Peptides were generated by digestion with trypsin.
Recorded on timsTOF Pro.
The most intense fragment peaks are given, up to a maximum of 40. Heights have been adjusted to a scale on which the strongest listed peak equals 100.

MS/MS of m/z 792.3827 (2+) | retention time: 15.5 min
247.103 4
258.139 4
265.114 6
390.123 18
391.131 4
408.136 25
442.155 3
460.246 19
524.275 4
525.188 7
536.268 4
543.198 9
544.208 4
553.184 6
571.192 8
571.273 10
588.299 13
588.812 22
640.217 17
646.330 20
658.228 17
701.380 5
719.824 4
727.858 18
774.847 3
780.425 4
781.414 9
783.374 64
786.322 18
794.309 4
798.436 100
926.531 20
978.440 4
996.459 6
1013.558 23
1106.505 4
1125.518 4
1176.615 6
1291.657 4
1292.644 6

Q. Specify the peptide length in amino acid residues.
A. 13 residues.

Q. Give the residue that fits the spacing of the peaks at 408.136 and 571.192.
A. The residue mass of tyrosine (Y) is 163.063, which matches the gap of 163.056.

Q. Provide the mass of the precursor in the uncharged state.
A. Result 1582.751 Da; calc: (m/z − 1.00728) × 2.

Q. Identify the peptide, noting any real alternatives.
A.
1. EYDYSKPIQGQQK (almost certain, 99%)

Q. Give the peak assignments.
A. {"y7": 798.44, "precursor-18^2+": 783.37, "b3": 408.14, "y9": 1013.56, "y10^2+": 588.81, "y8": 926.53, "y11^2+": 646.33, "y4": 460.25, "y12^2+": 727.86, "b3-18": 390.12, "b6": 786.32, "b5-18": 640.22, "b5": 658.23, "y5": 588.30, "y5-17": 571.27, "y7-17": 781.41, "a4": 543.20, "b4": 571.19, "b4-18": 553.18, "y10": 1176.62, "b8": 996.46, "a2": 265.11, "y6": 701.38, "b8-18": 978.44, "y11": 1291.66, "b9-18": 1106.51, "y2-17": 258.14, "PIQGQ internal": 524.28, "YDY internal": 442.16}

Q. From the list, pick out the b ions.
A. b3, b4, b5, b6 and b8.

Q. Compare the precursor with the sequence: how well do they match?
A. Since the calculated m/z is 792.3886, the error works out to -7.5 ppm.